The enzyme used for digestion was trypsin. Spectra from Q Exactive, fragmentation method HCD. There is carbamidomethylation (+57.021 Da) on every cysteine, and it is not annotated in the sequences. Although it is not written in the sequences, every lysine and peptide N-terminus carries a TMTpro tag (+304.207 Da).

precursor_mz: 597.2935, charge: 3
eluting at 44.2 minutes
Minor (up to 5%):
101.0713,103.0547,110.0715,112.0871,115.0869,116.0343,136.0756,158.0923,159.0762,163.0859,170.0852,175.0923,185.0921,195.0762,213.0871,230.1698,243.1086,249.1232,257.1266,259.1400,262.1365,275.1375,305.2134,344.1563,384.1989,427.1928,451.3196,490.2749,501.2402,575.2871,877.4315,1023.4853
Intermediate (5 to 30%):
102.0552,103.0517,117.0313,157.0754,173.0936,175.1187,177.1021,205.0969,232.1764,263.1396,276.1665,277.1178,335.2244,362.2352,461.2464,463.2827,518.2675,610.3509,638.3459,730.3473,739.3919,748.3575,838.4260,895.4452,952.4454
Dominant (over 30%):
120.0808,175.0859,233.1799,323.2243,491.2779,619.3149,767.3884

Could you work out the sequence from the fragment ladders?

From precursor m/z 597.2935 and charge 3+, the neutral mass comes to 1788.859 Da.

y ions in order from the C-terminus, measured from water plus a proton (19.018):
y1 175.1187: +156.1009 = R
y2 276.1665: +101.0478 = T
y4 461.2464: +185.0799 = a gap that may be A + N, or G + Q (this step gives no order)
y5 518.2675: +57.0211 = G
y6 619.3149: +101.0474 = T
y7 748.3575: +129.0426 = E
y9 952.4454: +204.0879 = a gap that may be F + G (this step gives no order)
y10 1023.4853: +71.0399 = A
Remainder from the last y ion to MH+: 766.38 = a gap (residues unknown)

b series, read from the N-terminus, starting from a proton (1.007):
b1 362.2352: +361.2279 = G with the terminal +304.21
b2 491.2779: +129.0427 = E
b3 638.3459: +147.0680 = F
b4 767.3884: +129.0425 = E
b5 838.4260: +71.0376 = A
b6 895.4452: +57.0192 = G

Joining the ladders at b 895.4452 and y 748.3575: 147.07 = F

Result: GEFEAGFETG[185.0799 Da]TR, incomplete where a mass is shown.

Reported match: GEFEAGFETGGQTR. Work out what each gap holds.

- GQ: calculated 185.080, observed 185.0799
Peptide mass: 1788.860 Da (calculated).

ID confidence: 99%
Annotation:
175.1187	y1
276.1665	y2
461.2464	y4
518.2675	y5
619.3149	y6
748.3575	y7
952.4454	y9
1023.4853	y10
362.2352	b1
491.2779	b2
638.3459	b3
767.3884	b4
838.4260	b5
895.4452	b6
158.0923	y1-NH3
259.1400	y2-NH3
501.2402	y5-NH3
730.3473	y7-H2O
877.4315	b6-H2O
463.2827	a2
610.3509	a3
739.3919	a4
159.0762	int TG
177.1021	int GF-CO
205.0969	int GF
243.1086	int GGQ
249.1232	int EF-CO
277.1178	int EF
344.1563	int TGGQ
101.0713	Imm-Q
102.0552	Imm-E
112.0871	Imm-R-NH3
120.0808	Imm-F
305.2134	tag ion